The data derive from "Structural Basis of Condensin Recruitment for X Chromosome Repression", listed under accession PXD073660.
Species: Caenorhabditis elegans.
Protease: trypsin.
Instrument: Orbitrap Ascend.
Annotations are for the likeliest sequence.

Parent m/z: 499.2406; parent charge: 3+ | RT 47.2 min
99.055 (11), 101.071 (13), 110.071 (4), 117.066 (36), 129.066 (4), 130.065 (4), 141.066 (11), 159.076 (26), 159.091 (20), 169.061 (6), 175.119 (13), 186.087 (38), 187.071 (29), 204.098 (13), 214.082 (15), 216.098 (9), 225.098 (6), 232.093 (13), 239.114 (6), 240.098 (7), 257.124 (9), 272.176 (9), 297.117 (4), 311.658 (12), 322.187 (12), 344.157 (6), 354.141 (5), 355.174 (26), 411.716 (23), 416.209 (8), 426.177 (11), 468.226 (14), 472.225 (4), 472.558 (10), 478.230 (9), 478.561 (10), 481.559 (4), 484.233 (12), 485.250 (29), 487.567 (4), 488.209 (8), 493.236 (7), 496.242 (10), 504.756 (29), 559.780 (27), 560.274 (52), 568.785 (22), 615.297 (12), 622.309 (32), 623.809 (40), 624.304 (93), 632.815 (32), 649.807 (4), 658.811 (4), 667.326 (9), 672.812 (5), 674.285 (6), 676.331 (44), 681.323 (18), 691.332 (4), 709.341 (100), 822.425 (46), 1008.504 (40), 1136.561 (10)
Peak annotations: 175.119 y1 +R, 322.187 y2 +F, 485.250 y3 +Y, 622.309 y4 +H, 311.658 y4++, 709.341 y5 +S, 355.174 y5++, 822.425 y6 +I, 411.716 y6++, 1008.504 y7 +W, 504.756 y7++, 1136.561 y8 +Q, 568.785 y8++, 632.815 y9++ +Q, 676.331 y10++ +S, 232.093 b2 +[Carbamidomethyl]-SS, 488.209 b4 +QQ, 674.285 b5 +W, 468.226 y3-NH3, 691.332 y5-H2O, 496.242 y7-NH3++, 559.780 y8-H2O++, 560.274 y8-NH3++, 623.809 y9-H2O++, 624.304 y9-NH3++, 667.326 y10-H2O++, 214.082 b2-H2O, 117.066 a1, 204.098 a2, 493.236 prec-H2O+++, 216.098 internal-SQ, 225.098 internal-SH, 257.124 internal-QQ, 344.157 internal-SQQ, 101.071 imm Q, 110.071 imm H, 159.091 imm W
First choice: [Carbamidomethyl]-SSQQWISHYFR
Assignment confidence: 0.85
Alternatives: something unlisted (0.15)
PTMs: carbamidomethylation on the N-terminus; Molecular formula: C68H94N20O19; Calculated monoisotopic mass: 1494.7004 Da; Precursor error: -0.3 ppm; Source protein: Condensin complex subunit 1 (dpy-28, Q9U2M1); Residues: 265-275; Organism: Caenorhabditis elegans; Precursor neutral mass: 1494.700 Da; Order not fixed by the main ion series: none